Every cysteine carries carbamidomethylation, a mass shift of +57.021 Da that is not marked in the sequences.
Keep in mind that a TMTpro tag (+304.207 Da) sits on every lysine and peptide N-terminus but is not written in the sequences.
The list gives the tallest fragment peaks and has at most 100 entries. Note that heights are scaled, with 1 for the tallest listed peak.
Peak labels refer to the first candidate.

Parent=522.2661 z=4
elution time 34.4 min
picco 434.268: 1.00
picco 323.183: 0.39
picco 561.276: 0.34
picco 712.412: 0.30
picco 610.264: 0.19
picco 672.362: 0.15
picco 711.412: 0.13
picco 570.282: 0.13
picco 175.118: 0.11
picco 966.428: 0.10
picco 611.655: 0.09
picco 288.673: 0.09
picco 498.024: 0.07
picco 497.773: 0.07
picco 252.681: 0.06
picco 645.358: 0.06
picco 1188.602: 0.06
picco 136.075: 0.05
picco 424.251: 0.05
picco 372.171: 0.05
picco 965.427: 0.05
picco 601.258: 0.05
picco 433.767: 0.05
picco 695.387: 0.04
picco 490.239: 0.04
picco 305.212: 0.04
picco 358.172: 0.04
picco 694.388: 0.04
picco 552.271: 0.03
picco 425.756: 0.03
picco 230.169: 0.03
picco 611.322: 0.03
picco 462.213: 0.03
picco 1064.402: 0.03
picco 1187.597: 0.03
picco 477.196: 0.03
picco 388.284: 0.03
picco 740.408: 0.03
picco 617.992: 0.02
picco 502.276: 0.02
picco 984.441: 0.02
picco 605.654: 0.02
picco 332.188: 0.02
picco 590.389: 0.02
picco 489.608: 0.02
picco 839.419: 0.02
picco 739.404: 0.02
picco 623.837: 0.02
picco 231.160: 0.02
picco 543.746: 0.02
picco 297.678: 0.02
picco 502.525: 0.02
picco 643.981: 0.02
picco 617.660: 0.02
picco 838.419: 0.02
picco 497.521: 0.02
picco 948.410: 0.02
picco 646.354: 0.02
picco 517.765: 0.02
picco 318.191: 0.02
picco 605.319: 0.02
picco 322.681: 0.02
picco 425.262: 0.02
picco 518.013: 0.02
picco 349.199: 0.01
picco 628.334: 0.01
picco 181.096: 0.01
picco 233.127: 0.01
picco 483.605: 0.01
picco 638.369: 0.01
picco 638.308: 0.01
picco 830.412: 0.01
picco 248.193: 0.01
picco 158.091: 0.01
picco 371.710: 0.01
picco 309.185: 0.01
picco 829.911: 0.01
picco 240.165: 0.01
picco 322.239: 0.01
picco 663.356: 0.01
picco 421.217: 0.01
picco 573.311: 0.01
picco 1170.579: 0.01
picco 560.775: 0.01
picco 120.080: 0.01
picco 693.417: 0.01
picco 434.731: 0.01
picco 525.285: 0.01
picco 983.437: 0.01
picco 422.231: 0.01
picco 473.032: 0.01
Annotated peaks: 136.075 = immonium Y, 158.091 = y1-NH3, 175.118 = y1, 231.160 = b1++, 288.673 = b2++, 305.212 = intact tag, 323.183 = b3-H3PO4++, 371.710 = b4-H3PO4++, 372.171 = b3++, 422.231 = b5-H3PO4++, 425.756 = y4-NH3++, 434.268 = y4++, 462.213 = b5-H2O++, 477.196 = int PTYD, 497.773 = precursor-H3PO4++++, 498.024 = precursor-H3PO4++++ M+1, 517.765 = precursor-H2O++++, 518.013 = precursor-NH3++++, 543.746 = b6-H2O++, 561.276 = b7-H3PO4++, 573.311 = y6++, 590.389 = y2-NH3, 601.258 = b7-H2O++, 610.264 = b7++, 623.837 = y7++, 645.358 = b3-H3PO4, 663.356 = y8-H2O++, 672.362 = y8++, 693.417 = int PYK
Suggested sequence: RDS[Phospho]PTYDPYKR
Confidence: 99%
Molecular formula: C77[13C]14H143N20[15N]4O29P; Calculated mass: 2085.0542 Da; Precursor mass error: -9.0 ppm; Backbone bonds with an ion: 7 of 10; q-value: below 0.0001; Observed mass: 2085.035 Da

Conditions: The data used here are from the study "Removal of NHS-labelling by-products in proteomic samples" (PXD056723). The study's record names Homo sapiens and Bos taurus. Sample conditions: strain: Expi293; material: cell line tryptic peptides; treatment: pooled quench conditions; extract: phosphopeptide enriched (Zr IMAC); pooled channels: Tris, hydroxylamine, methylamine quench. Proteins were proteolysed with trypsin. The spectra come from Orbitrap Ascend, and fragmentation was by HCD.